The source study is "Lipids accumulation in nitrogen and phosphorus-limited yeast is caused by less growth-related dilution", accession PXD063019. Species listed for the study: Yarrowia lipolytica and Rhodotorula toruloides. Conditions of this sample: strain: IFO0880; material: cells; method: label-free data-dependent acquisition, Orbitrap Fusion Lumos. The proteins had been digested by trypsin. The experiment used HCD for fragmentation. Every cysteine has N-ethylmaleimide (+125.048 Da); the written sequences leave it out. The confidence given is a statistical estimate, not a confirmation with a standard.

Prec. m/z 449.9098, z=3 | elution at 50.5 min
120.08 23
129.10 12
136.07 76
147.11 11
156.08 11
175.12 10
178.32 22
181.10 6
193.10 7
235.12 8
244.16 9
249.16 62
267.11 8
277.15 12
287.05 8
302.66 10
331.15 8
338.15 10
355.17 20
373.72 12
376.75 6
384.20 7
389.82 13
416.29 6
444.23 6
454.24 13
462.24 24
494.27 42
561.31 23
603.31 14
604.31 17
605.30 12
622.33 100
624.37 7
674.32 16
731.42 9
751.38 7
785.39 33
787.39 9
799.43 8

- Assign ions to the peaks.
  156.08,y1 +H
355.17,y3 +AQ
454.24,y4 +V
674.32,y6 +GY
235.12,b2 +HP
462.24,b4 +NL
561.31,b5 +V
731.42,b7 +IG
267.11,y2-NH3
331.15,b3-H2O
444.23,precursor-NH3+++
136.07,Imm-Y

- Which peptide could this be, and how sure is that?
  HPNLVIGYVAQH (0.99)

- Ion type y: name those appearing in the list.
  y1, y3, y4 and y6.

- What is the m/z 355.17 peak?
  Ion y3 is the peak at m/z 355.17: the last 3 residues (AQH), charge 1+.